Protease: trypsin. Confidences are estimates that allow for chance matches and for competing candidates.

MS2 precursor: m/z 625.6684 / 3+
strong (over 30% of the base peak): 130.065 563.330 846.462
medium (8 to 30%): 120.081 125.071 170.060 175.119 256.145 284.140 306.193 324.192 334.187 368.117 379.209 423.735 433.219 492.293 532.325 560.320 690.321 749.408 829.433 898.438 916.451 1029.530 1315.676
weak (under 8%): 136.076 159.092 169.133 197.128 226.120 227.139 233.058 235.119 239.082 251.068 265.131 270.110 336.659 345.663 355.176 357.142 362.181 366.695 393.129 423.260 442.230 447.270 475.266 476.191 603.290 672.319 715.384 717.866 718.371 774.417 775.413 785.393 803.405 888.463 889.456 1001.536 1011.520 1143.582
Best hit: (ac)-ALPVHPGDSLPWALGFR
ID confidence: confident
Modifications: acetylation on the N-terminus
Chemical formula: C89H131N23O22
Bond coverage: 11 of 16
Species: Salpingoeca rosetta
Precursor neutral mass: 1873.983 Da
Stretches of unproven order: A1-L2, P6-S9, G15-F16
Fragment matches: 175.119 (y1 +R) | 379.209 (y3 +GF) | 492.293 (y4 +L) | 563.330 (y5 +A) | 749.408 (y6 +W) | 846.462 (y7 +P) | 423.735 (y7^2) | 1315.676 (y12) | 227.139 (b2 +(ac)-AL) | 324.192 (b3 +P) | 423.260 (b4 +V) | 560.320 (b5 +H) | 916.451 (b9) | 1029.530 (b10 +L) | 362.181 (y3-17) | 475.266 (y4-17) | 366.695 (y6-17^2) | 717.866 (y13-18^2) | 898.438 (b9-18) | 1011.520 (b10-18) | 532.325 (a5) | 888.463 (a9) | 1001.536 (a10) | 169.133 (internal PV-28) | 197.128 (internal PV) | 235.119 (internal HP) | 256.145 (internal PW-28) | 270.110 (internal PGD) | 284.140 (internal PW) | 334.187 (internal PVH) | 355.176 (internal PWA) | 357.142 (internal PGDS) | 447.270 (internal LPVH) | 603.290 (internal PVHPGD) | 120.081 (immonium F) | 159.092 (immonium W) | 718.371 (y13-18^2 M+1)